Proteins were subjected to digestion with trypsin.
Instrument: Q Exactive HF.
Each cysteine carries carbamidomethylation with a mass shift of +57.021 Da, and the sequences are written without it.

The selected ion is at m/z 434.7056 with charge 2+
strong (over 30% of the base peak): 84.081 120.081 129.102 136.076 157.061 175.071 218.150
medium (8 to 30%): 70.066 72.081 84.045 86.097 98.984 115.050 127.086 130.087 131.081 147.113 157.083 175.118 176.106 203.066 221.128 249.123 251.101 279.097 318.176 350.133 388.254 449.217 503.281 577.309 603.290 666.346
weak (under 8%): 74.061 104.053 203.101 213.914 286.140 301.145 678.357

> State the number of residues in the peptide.
Residues: 8.

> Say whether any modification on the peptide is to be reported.
No, none to report.

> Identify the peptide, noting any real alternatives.
1. SDYDAVAK	secure, 99%

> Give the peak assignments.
{"immonium V": 72.081, "immonium K-NH3": 84.081, "y1-H2O": 129.102, "y1-NH3": 130.087, "immonium Y": 136.076, "y1": 147.113, "a2": 175.071, "b2": 203.066, "y2": 218.150, "int(DAV)": 286.140, "int(YDA)": 350.133, "y4": 388.254, "y5": 503.281, "y6": 666.346}